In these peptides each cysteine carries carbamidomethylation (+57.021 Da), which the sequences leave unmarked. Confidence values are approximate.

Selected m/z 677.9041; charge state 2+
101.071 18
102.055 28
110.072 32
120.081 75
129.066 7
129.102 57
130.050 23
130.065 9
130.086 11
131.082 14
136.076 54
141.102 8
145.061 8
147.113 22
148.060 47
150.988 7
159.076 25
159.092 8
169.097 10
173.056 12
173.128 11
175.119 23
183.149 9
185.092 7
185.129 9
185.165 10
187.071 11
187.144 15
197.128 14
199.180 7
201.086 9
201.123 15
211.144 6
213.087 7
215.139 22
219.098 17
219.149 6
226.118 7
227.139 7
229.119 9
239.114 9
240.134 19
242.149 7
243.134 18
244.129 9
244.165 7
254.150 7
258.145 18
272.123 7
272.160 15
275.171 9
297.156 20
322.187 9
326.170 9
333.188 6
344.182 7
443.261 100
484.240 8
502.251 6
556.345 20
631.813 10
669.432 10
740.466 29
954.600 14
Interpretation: SAIETLAILPAQK
Confidence: 99%
Runners-up: n/a
Chemical formula: C61H107N15O19
Monoisotopic mass: 1353.7868 Da
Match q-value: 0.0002
From protein: Glycoside hydrolase family 125 protein (RIL182_00233, C7G9U1)
Organism: Roseburia intestinalis
Interpreted peaks: Q immonium (101.07), E immonium (102.06), y1-H2O (129.10), y1-NH3 (130.09), a2 (131.08), y1 (147.11), b2 (159.08), a3 (244.17), b3-H2O (254.15), y2-NH3 (258.15), b3 (272.16), y2 (275.17), internal PAQ (297.16), internal IET-H2O (326.17), internal IET (344.18), y4 (443.26), b5-H2O (484.24), b5 (502.25), y5 (556.35), y6 (669.43), y7 (740.47), y9 (954.60)

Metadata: Taxonomy: Roseburia intestinalis L1-82. Sample conditions: strain: L1-82; genome: PRJNA30005; medium: YCFA with 0.5% acetylated galactoglucomannan; time: mid-exponential phase. Digestion protease: trypsin. Setup: Q Exactive, HCD.